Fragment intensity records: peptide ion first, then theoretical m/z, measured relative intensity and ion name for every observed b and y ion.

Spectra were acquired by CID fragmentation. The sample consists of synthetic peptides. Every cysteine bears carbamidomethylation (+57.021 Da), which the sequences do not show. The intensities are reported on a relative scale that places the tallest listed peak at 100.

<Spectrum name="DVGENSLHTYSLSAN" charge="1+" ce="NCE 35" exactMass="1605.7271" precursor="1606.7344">
<Mz>602.242 654.309 715.326 852.385 892.416 953.432 1005.500 1092.532 1116.496 1203.528 1206.575 1316.612 1335.618 1392.639 1403.644 1474.681 1491.707</Mz>
<abundance>10 3 10 83 63 100 7 7 97 47 17 53 3 10 20 60 13</abundance>
<annotation>"b6" "y6" "b7" "b8" "y8" "b9" "y9" "y10" "b10" "b11" "y11" "b12" "y12" "y13" "b13" "b14" "y14"</annotation>
</Spectrum>

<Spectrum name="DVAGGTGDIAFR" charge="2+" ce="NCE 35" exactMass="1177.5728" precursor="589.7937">
<Mz>175.119 215.103 286.140 322.187 343.161 393.224 400.183 418.717 447.227 482.746 501.230 506.309 532.280 558.252 621.336 673.279 678.357 779.405 786.363 836.426 857.400 893.448 964.485 1004.468</Mz>
<abundance>2 17 13 13 7 17 6 2 1 100 12 6 2 3 6 3 37 16 6 18 5 43 33 3</abundance>
<annotation>"y1" "b2" "b3" "y2" "b4" "y3" "b5" "y8++" "y9++" "y10++" "b6" "y4" "y11++" "b7" "y5" "b8" "y6" "y7" "b9" "y8" "b10" "y9" "y10" "b11"</annotation>
</Spectrum>

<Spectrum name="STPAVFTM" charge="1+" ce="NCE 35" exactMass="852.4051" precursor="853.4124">
<Mz>357.177 398.174 456.245 497.243 568.280 603.314 665.333 704.361</Mz>
<abundance>3 2 17 4 3 19 100 24</abundance>
<annotation>"b4" "y3" "b5" "y4" "y5" "b6" "y6" "b7"</annotation>
</Spectrum>

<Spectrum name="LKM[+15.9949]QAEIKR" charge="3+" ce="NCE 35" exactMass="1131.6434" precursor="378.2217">
<Mz>175.119 195.114 208.653 242.186 259.144 303.214 308.692 359.184 372.722 415.726 416.298 446.239 479.773 510.287 517.280 545.341 616.378 717.360 744.436 891.472</Mz>
<abundance>18 2 24 14 2 16 5 5 21 4 11 100 7 34 2 9 4 9 2 1</abundance>
<annotation>"y1" "b3++" "y3++" "b2" "b4++" "y2" "y5++" "b6++" "y6++" "b7++" "y3" "y7++" "b8++" "y8++" "b4" "y4" "y5" "b6" "y6" "y7"</annotation>
</Spectrum>

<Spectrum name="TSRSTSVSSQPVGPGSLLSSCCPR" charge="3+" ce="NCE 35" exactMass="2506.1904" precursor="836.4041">
<Mz>272.172 345.188 360.188 432.220 440.194 496.736 511.249 533.268 540.252 559.775 568.763 592.233 609.310 617.289 620.300 637.820 645.800 679.265 686.347 695.334 714.857 719.368 743.861 758.374 766.297 806.400 807.890 814.916 851.406 871.458 879.381 893.432 894.922 914.974 944.456 958.490 987.972 992.465 1021.491 1038.496 1079.497 1082.012 1118.544 1136.519 1160.063 1167.047 1203.579 1217.612 1233.571 1274.634 1290.593 1371.686 1486.714</Mz>
<abundance>3 2 2 8 2 2 6 4 3 4 3 9 13 34 6 12 40 25 5 3 9 23 100 9 46 46 17 28 4 25 45 7 12 25 4 6 2 12 51 9 10 1 16 5 2 4 2 26 18 12 25 1 10</abundance>
<annotation>"y2" "b3" "b7++" "b4" "y7++" "y8++" "b10++" "b5" "y9++" "b11++" "y10++" "y4" "b12++" "y11++" "b6" "b13++" "y12++" "y5" "b14++" "y13++" "b15++" "b7" "y14++" "b16++" "y6" "b8" "y15++" "b17++" "y16++" "b18++" "y7" "b9" "y17++" "b19++" "y18++" "b20++" "y19++" "y8" "b10" "y20++" "y9" "y21++" "b11" "y10" "y22++" "b23++" "y23++" "b12" "y11" "b13" "y12" "b14" "y14"</annotation>
</Spectrum>

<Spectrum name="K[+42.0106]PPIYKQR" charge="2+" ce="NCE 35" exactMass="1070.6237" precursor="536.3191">
<Mz>175.119 239.655 268.166 303.178 365.218 402.740 431.272 451.266 478.302 594.336 641.366 707.420 769.461 804.473 897.519 901.525</Mz>
<abundance>3 19 13 5 3 57 7 78 15 26 6 5 2 100 4 10</abundance>
<annotation>"y1" "b4++" "b2" "y2" "b3" "y6++" "y3" "y7++" "b4" "y4" "b5" "y5" "b6" "y6" "b7" "y7"</annotation>
</Spectrum>

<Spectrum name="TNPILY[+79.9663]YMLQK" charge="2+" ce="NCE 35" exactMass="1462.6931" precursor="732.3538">
<Mz>216.098 275.171 388.255 426.235 519.296 539.319 624.809 681.830 682.359 782.348 925.389 945.412 1038.473 1076.452 1151.557 1189.536 1248.610 1317.595</Mz>
<abundance>2 1 2 3 2 4 100 1 7 3 14 2 16 3 1 4 13 3</abundance>
<annotation>"b2" "y2" "y3" "b4" "y4" "b5" "y9++" "y10++" "y5" "b6" "y6" "b7" "y7" "b8" "y8" "b9" "y9" "b10"</annotation>
</Spectrum>

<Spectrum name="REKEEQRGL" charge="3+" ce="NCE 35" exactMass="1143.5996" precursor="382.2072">
<Mz>132.102 189.123 272.148 286.151 301.666 336.669 345.224 400.698 414.246 430.235 473.283 478.749 507.260 543.289 602.326 672.331 731.368</Mz>
<abundance>2 2 5 14 8 5 100 14 10 4 13 2 2 8 4 2 1</abundance>
<annotation>"y1" "y2" "b4++" "b2" "y5++" "b5++" "y3" "b6++" "b3" "y7++" "y4" "b7++" "b8++" "b4" "y5" "b5" "y6"</annotation>
</Spectrum>

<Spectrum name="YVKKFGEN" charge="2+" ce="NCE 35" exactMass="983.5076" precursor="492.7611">
<Mz>263.139 319.125 333.702 361.695 411.229 426.734 466.193 519.329 594.288 666.397 722.383 723.419 821.452 852.461</Mz>
<abundance>21 1 2 28 17 10 6 3 23 2 100 43 4 7</abundance>
<annotation>"b2" "y3" "b5++" "y6++" "y7++" "b7++" "y4" "b4" "y5" "b5" "y6" "b6" "y7" "b7"</annotation>
</Spectrum>

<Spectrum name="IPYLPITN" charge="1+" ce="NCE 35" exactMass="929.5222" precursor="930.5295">
<Mz>374.207 444.245 487.292 557.329 584.344 697.428 720.393 798.476 817.445</Mz>
<abundance>17 100 21 15 16 33 8 22 10</abundance>
<annotation>"b3" "y4" "b4" "y5" "b5" "b6" "y6" "b7" "y7"</annotation>
</Spectrum>

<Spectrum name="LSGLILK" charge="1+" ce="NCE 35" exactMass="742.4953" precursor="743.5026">
<Mz>258.145 260.197 371.229 373.281 484.313 486.365 543.386 597.397 630.419</Mz>
<abundance>25 13 69 22 100 4 18 31 9</abundance>
<annotation>"b3" "y2" "b4" "y3" "b5" "y4" "y5" "b6" "y6"</annotation>
</Spectrum>

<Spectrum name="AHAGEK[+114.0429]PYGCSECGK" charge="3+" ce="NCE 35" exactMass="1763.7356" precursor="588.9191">
<Mz>204.134 209.103 233.606 280.140 337.162 354.675 364.165 370.639 403.201 466.204 484.733 493.208 513.244 529.208 580.240 650.276 701.296 708.342 714.798 740.270 743.308 778.827 781.312 797.292 809.822 960.355 1057.408</Mz>
<abundance>1 17 4 8 2 6 6 1 3 7 17 3 8 37 8 16 3 20 2 10 13 100 2 35 3 5 23</abundance>
<annotation>"y2" "b2" "b5++" "b3" "b4" "b6++" "y3" "y6++" "b7++" "b5" "b8++" "y4" "b9++" "y9++" "y5" "y10++" "b12++" "b6" "y11++" "y6" "y12++" "y13++" "b13++" "y7" "b14++" "y8" "y9"</annotation>
</Spectrum>

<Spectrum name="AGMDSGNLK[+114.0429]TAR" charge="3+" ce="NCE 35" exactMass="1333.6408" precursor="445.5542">
<Mz>129.066 175.119 246.156 260.106 295.174 347.204 351.716 375.133 408.738 437.249 462.165 480.765 494.729 519.187 538.278 545.253 580.772 589.342 603.798 632.309 702.426 746.314 873.490 960.522</Mz>
<abundance>5 4 5 8 15 37 20 16 50 30 5 32 11 3 77 12 4 13 82 100 3 4 2 1</abundance>
<annotation>"b2" "y1" "y2" "b3" "y4++" "y3" "y5++" "b4" "y6++" "y7++" "b5" "y8++" "b9++" "b6" "y9++" "b10++" "b11++" "y4" "y10++" "y11++" "y5" "b8" "y7" "y8"</annotation>
</Spectrum>